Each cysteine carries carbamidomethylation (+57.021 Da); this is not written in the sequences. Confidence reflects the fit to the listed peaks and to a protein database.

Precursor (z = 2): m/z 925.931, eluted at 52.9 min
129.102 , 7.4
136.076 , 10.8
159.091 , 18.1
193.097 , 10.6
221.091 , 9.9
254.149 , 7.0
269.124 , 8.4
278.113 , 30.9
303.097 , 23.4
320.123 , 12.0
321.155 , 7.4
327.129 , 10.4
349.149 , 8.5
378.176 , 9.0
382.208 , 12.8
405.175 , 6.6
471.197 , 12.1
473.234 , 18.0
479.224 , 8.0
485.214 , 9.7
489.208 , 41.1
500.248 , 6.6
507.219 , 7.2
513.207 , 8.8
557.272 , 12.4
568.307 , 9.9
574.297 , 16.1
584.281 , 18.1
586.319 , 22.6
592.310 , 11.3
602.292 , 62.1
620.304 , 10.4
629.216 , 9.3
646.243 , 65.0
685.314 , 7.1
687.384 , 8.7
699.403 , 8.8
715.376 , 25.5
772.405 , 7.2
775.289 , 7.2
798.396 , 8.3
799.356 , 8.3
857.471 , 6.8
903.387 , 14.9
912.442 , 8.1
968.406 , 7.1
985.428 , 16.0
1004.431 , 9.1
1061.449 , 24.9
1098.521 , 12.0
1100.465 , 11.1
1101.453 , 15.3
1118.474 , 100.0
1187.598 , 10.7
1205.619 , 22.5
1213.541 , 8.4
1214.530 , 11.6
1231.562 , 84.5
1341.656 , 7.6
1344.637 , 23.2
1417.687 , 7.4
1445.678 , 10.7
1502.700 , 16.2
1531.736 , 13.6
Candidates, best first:
1. GYGAGTIIGGTKEPDNWD - firm, 99%
Mods: none | Formula: C81H119N21O29 | Matched intensity: 72% | Bonds covered: 14 of 17 | Neutral mass: 1849.847 Da | Residues whose order the peaks leave open: G1-Y2, P14-D15, W17-D18
Ions assigned: 320.12: y(2), 646.24: y(5), 775.29: y(6), 903.39: y(7), 1004.43: y(8), 1061.45: y(9), 1118.47: y(10), 1231.56: y(11), 1344.64: y(12), 1445.68: y(13), 1502.70: y(14), 221.09: b(2), 278.11: b(3), 349.15: b(4), 507.22: b(6), 620.30: b(7), 1205.62: b(13), 1417.69: b(15), 1531.74: b(16), 629.22: y(5)-NH3, 1100.47: y(10)-H2O, 1101.45: y(10)-NH3, 1213.54: y(11)-H2O, 1214.53: y(11)-NH3, 489.21: b(6)-H2O, 602.29: b(7)-H2O, 715.38: b(8)-H2O, 772.41: b(9)-H2O, 1187.60: b(13)-H2O, 193.10: a(2), 321.16: a(4), 479.22: a(6), 592.31: a(7), 327.13: int(PDN), 513.21: int(PDNW), 136.08: immonium Y, 159.09: immonium W

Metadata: In terms of species, the sample is from Sordaria macrospora. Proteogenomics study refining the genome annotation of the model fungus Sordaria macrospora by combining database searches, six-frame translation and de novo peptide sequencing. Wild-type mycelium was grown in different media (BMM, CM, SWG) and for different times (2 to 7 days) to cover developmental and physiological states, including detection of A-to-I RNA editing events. Conditions of this sample: strain: R19027 (wild type); genotype: wild type; genome: PRJNA391581; material: mycelium; time: 7 days; medium: BMM liquid medium; method: trypsin digestion, pH 8. Digestion protease: trypsin.